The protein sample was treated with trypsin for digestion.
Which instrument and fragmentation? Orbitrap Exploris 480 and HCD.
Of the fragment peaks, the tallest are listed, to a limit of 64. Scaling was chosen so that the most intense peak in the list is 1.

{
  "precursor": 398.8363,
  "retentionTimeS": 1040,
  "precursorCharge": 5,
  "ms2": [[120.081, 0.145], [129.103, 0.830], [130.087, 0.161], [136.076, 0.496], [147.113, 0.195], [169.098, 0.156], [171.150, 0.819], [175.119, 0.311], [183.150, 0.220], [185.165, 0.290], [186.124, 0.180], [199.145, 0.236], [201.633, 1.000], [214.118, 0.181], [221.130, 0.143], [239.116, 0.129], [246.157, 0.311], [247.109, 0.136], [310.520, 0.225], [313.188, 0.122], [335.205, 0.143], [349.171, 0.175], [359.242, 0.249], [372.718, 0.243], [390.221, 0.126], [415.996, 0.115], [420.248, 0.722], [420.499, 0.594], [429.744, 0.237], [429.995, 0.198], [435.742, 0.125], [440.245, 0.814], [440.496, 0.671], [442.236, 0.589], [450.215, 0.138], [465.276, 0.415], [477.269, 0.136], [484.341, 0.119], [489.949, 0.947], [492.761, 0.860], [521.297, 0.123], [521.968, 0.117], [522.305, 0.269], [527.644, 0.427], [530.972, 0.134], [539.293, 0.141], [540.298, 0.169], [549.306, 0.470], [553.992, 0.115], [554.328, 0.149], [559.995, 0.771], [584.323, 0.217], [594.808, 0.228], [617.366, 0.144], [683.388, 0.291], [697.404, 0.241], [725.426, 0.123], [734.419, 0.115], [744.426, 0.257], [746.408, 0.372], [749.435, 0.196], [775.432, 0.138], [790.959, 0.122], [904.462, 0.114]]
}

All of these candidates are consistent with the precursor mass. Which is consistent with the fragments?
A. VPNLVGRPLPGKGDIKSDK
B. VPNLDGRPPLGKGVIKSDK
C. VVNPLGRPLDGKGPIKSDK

C. Matched fragment ions of the b and y series: 5 for A, 4 for B and 14 for C.

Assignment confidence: confident, 99%
Peak annotations:
ion	m/z
y14^3	489.949
y1-18	129.103
a2	171.150
y16^3	559.995
y15^3	527.644
y9^2	465.276
b10-18^2	522.305
y7	744.426
y7^2	372.718
b2	199.145
y9^3	310.520
y1	147.113
y3	349.171
y1-17	130.087
y6-18^2	335.205
y4	477.269
y15^2	790.959
b3	313.188
y14^2	734.419